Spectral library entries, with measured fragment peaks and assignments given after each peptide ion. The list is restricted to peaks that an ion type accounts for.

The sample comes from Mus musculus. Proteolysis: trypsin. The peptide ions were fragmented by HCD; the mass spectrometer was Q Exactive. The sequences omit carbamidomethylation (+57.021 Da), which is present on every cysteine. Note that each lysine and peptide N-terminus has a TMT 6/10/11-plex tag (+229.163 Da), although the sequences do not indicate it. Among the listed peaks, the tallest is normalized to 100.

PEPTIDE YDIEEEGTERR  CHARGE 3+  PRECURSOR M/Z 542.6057
102.06 45 immonium E
112.09 19 immonium R-17
136.08 12 immonium Y
158.09 19 y1-17
166.11 47 y2^2+
175.12 100 y1
230.17 37 whole tag
309.67 26 y5^2+
314.19 9 y2-17
331.22 10 y2
365.19 7 y6-18^2+
374.19 13 y6^2+
393.23 10 b1
438.71 8 y7^2+
443.24 8 y3-17
508.26 92 b2
559.78 8 y9^2+
601.31 12 y5-17
621.34 30 b3
750.39 27 b4
879.43 10 b5
Confidence in the match: 99%

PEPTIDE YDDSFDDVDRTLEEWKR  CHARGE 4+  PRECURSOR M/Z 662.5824
102.06 6 immonium E
112.09 11 immonium R-17
120.08 78 immonium F
136.08 40 immonium Y
158.09 10 y1-17
159.09 19 immonium W
175.12 66 y1
207.11 14 internal-SF-28
230.17 100 whole tag
231.06 6 internal-DD
235.11 6 internal-SF
359.73 49 y3^2+
365.24 10 a1
393.23 15 b1
415.25 7 y4-18^2+
424.25 45 y4^2+
449.60 43 y8^3+
508.26 39 b2
515.35 12 y2-17
520.96 46 y10^3+
545.32 8 y6^2+
559.30 40 y11^3+
586.84 6 y7-18^2+
595.84 22 y7^2+
623.29 80 b3
658.33 5 parent-17^4+
665.38 11 y8-17^2+
673.89 6 y8^2+
674.39 8 y8^2+ 13C
675.68 20 y14^3+
692.31 12 b4-18
710.32 33 b4
722.89 13 y9-17^2+
772.42 7 y10-17^2+
825.06 6 b16^3+
829.40 8 a5
857.39 6 b5
900.91 8 b13^2+
972.41 29 b6
1087.44 26 b7
1301.54 5 b9
Confidence in the match: 99%

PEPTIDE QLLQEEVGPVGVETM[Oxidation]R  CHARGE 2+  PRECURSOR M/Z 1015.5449
158.09 10 y1-17
175.12 39 y1
230.17 68 whole tag
254.15 4 internal-VGP
258.16 4 y2-64
330.23 40 a1
358.23 100 b1
359.20 15 y3-64
443.32 18 a2
471.31 65 b2
488.25 5 y4-64
556.40 6 a3
584.40 37 b3
644.34 8 y6-64
712.46 23 b4
840.46 9 y8-64
841.50 19 b5
897.48 25 y9-64
942.55 6 a6
970.54 27 b6
983.54 35 parent-64^2+
984.05 60 parent-64^2+ 13C
996.55 14 y10-64
1069.61 12 b7
1125.59 9 y11-64
1254.64 7 y12-64
1382.69 6 y13-64
1495.78 7 y14-64
1496.78 9 y14-64 13C
1608.87 6 y15-64
1609.87 7 y15-64 13C
Confidence in the match: 99%

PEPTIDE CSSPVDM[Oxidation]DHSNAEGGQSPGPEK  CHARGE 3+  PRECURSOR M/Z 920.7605
110.07 60 immonium H
225.10 12 internal-HS
230.17 51 whole tag
362.21 12 a1
376.28 52 y1
390.20 22 b1
449.24 3 a2
477.23 16 b2
536.27 12 a3
546.25 9 b3-18
564.27 35 b3
602.37 40 y3
659.39 29 y4
729.30 5 b11-18^2+
732.39 9 a5
756.45 100 y5
760.39 18 b5
843.48 27 y6
875.41 58 b6
954.51 3 y7-17
958.45 8 b7-64
1028.55 4 y8
1029.56 4 y8 13C
1073.48 31 b8-64
1085.57 12 y9
1137.47 4 b8
1214.62 4 y10
1285.66 4 y11
Confidence in the match: 99%

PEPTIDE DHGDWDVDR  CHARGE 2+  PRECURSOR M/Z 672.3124
110.07 12 immonium H
158.09 11 y1-17
175.12 100 y1
230.17 50 whole tag
345.20 52 b1
389.21 35 y3
478.21 14 b6^2+
482.26 7 b2
654.30 29 b4
690.32 27 y5
955.41 17 b6
999.43 15 y8
Confidence in the match: 95%